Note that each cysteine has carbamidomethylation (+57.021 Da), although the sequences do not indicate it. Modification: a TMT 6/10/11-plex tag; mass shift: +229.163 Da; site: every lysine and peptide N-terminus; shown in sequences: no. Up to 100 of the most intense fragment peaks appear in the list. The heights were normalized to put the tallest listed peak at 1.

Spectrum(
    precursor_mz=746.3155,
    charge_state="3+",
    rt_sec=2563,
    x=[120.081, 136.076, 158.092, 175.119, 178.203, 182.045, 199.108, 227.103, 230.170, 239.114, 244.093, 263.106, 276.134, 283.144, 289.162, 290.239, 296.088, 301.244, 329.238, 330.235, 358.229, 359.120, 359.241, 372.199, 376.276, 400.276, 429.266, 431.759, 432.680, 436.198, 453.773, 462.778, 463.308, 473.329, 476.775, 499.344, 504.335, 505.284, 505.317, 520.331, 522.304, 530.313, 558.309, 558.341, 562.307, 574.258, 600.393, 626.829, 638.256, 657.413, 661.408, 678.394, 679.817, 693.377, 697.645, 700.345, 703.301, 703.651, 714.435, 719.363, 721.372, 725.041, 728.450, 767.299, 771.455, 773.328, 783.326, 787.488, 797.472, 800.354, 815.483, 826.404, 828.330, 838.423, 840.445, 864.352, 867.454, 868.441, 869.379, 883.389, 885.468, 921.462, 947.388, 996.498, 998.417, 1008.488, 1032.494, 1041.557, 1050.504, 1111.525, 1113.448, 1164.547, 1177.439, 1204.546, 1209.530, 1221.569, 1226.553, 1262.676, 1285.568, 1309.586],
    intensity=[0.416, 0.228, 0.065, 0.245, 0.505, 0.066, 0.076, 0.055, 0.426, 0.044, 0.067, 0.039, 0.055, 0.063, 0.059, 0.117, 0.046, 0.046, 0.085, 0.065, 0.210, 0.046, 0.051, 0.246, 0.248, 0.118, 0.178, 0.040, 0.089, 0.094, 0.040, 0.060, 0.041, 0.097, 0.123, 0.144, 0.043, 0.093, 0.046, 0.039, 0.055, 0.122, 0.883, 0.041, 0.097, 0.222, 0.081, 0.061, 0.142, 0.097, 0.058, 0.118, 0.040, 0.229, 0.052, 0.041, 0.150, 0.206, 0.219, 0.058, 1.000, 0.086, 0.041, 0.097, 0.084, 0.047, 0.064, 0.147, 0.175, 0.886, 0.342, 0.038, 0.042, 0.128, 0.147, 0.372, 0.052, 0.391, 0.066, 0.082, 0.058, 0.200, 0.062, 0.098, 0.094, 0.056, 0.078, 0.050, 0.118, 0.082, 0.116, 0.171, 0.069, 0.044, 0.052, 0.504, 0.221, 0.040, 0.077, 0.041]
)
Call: QAEYFQDDM(ox)PESDM(ox)NR [99%]
Mods: oxidation on M9 and oxidation on M14 | Molecular formula: C89[13C]4H138N23[15N]O36S2 | Precursor mass error: -0.2 ppm | Share of listed intensity explained: 53% | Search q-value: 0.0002 | Protein: DDB1- and CUL4-associated factor 11 (Dcaf11, Q91VU6) | Position in protein: 514-529 | Protein's organism: Mus musculus | Observed mass: 2235.925 Da | Order not fixed by the main ion series: S12-D13
Fragment assignments:
- 721.372: b4
- 800.354: y7-CH4SO
- 558.309: b3
- 230.170: whole tag
- 120.081: imm. F
- 868.441: b5
- 864.352: y7
- 372.199: y3-CH4SO
- 175.119: y1
- 693.377: a4
- 136.076: imm. Y
- 574.258: y5-CH4SO
- 1226.553: b8
- 358.229: b1
- 429.266: b2
- 703.301: y6-CH4SO
- 840.445: a5
- 638.256: y5
- 530.313: a3
- 996.498: b6
- 767.299: y6
- 436.198: y3
- 432.680: y7²⁺
- 1111.525: b7
- 1177.439: y10-CH4SO
- 158.092: y1-NH3
- 330.235: a1
- 947.388: y8-CH4SO
- 289.162: y2
- 1209.530: b8-NH3
- 359.120: internal QDD
- 1309.586: b9-CH4SO

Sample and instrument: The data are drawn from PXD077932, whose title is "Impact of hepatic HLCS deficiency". The sample was prepared from Mus musculus. Conditions of this sample: run type: fraction series; material: liver; genotype: Hlcs floxed; time: 24 h fasted; tmt mix: eGFP-injected control and iCre-injected Hlcs liver knockout; fraction: 13. The proteins underwent trypsin digestion. Mass spectrometer Orbitrap Fusion Lumos, fragmentation HCD.